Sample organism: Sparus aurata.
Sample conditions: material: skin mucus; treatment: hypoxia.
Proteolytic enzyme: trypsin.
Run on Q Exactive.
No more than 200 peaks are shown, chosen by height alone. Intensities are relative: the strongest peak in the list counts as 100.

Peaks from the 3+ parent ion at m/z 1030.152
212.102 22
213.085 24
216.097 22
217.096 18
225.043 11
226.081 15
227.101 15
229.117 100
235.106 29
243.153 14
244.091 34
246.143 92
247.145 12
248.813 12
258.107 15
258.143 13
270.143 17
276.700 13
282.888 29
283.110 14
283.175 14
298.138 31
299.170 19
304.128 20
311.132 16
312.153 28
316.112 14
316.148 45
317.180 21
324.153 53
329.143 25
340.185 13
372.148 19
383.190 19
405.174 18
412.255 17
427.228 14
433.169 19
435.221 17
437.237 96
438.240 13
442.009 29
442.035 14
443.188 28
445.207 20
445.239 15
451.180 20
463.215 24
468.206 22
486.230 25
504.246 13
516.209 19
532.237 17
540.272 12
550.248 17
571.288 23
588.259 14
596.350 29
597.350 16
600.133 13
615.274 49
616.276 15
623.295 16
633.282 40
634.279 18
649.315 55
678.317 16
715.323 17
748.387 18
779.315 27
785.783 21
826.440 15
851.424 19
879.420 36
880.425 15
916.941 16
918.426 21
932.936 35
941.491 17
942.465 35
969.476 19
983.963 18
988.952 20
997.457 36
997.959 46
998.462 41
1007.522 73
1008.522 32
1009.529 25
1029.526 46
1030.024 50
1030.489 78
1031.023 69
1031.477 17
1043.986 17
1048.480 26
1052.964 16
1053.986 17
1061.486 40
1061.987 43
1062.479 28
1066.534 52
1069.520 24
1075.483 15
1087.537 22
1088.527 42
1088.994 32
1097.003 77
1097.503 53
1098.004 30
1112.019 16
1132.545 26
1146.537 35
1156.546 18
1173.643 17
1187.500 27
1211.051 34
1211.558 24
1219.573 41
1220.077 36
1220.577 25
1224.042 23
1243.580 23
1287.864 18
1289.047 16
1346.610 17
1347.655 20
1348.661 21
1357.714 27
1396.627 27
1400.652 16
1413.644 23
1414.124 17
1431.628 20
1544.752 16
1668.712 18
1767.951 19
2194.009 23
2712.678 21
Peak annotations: y2 = 246.143 | y3 = 317.180 | y4 = 445.239 | y14 = 1431.628 | y23^2 = 1219.573 | b2 = 229.117 | b3 = 316.148 | b4 = 463.215 | b5 = 550.248 | y3-18 = 299.170 | y4-18 = 427.228 | y23-17^2 = 1211.051 | b3-18 = 298.138 | b4-18 = 445.207 | b5-18 = 532.237 | b6-18 = 633.282 | b10-18 = 1069.520 | b22-18^2 = 1156.546 | a4 = 435.221 | int(EQA-18) = 311.132 | int(PDV) = 312.153 | int(PPE) = 324.153 | int(EQA) = 329.143 | int(PEL) = 340.185 | int(NEQ) = 372.148 | int(STPP) = 383.190 | int(PPEL) = 437.237 | int(ANEQ) = 443.188 | int(ESFS) = 451.180 | int(PDVMK) = 571.288 | int(PPELPD) = 649.315 | y2 iso1 = 247.145 | int(PPEL) iso1 = 438.240 | y23-17^2 iso1 = 1211.558 | y23^2 iso1 = 1220.077 | y23^2 iso2 = 1220.577
Proposed peptide: VESFSTPPELPDVMKPQDSGSTANEQAVQ (90%)
Mods: none; Formula: C131H206N34O50S; Calculated monoisotopic mass: 3087.4343 Da; Explained intensity: 30%; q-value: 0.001; Precursor neutral mass: 3087.434 Da